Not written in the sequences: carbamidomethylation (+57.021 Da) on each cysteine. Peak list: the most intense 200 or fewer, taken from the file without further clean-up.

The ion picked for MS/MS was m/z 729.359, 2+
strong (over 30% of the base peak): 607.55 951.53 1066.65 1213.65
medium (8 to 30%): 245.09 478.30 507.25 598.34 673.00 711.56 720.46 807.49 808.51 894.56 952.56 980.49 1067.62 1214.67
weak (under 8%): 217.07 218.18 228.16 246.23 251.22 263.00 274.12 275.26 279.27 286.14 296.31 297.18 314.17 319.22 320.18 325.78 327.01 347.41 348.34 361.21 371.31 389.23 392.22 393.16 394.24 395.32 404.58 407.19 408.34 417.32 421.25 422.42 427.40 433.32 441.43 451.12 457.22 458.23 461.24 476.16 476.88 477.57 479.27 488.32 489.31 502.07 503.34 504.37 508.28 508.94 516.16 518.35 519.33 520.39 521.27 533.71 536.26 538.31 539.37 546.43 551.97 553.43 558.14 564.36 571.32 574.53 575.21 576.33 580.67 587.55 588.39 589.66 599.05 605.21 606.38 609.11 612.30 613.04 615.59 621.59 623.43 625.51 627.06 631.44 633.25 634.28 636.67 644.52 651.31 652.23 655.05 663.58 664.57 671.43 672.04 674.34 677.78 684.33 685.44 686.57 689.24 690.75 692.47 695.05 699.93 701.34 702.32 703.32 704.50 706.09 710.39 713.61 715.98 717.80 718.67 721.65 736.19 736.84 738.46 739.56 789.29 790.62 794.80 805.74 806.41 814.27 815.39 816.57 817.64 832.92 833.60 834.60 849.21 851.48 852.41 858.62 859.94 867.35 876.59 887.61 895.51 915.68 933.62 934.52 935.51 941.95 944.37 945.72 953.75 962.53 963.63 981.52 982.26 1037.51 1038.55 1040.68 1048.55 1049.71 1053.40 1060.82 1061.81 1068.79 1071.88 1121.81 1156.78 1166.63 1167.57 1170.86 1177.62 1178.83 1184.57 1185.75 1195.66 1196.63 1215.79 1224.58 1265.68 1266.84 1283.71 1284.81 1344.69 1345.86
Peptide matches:
1. IMFDGSSIEGFVR (prob. 99%)
Matched intensity: 75%
Bonds covered: 12 of 12
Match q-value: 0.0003
Observed mass: 1456.703 Da
Residues the ladder does not order: none
Explained peaks: 607.55 y11^2 or y5, 1213.65 y11, 951.53 y9, 1066.65 y10, 1214.67 y11+i, 807.49 y7, 478.30 y4, 720.46 y6, 1067.62 y10+i, 894.56 y8, 673.00 y12^2, 952.56 y9+i, 980.49 b9, 808.51 y7+i, 598.34 y11-18^2, 245.09 b2, 507.25 b4, 851.48 b8, 981.52 b9+i, 895.51 y8+i, 1195.66 y11-18, 962.53 b9-18, 274.12 y2, 217.07 a2, 421.25 y3, 721.65 y6+i, 651.31 b6, 1166.63 b11-18, 392.22 b3, 633.25 b6-18, 1283.71 b12, 1048.55 y10-18, 1184.57 b11, 852.41 b8+i, 933.62 y9-18, 564.36 b5, 508.28 b4+i, 1167.57 b11-18+i, 634.28 b6-18+i, 652.23 b6+i, 963.63 b9-18+i, 934.52 y9-18+i, 393.16 b3+i, 422.42 y3+i

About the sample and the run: Sample source (organism): Thermaerobacillus caldiproteolyticus. Conditions of this sample: strain: 1A02591; material: culture supernatant (secretome); medium: casein medium (0.3% casein, 0.2% yeast extract, artificial seawater, pH 7.5); time: 12 h growth at 55°C; extract: TCA/acetone precipitated proteins, trypsin digest; genome: JAEILW000000000. Cleavage enzyme: trypsin. For these measurements the instrument was LTQ Orbitrap Elite and fragmentation was done by CID. MS2 resolution: low (0.5 m/z tolerance).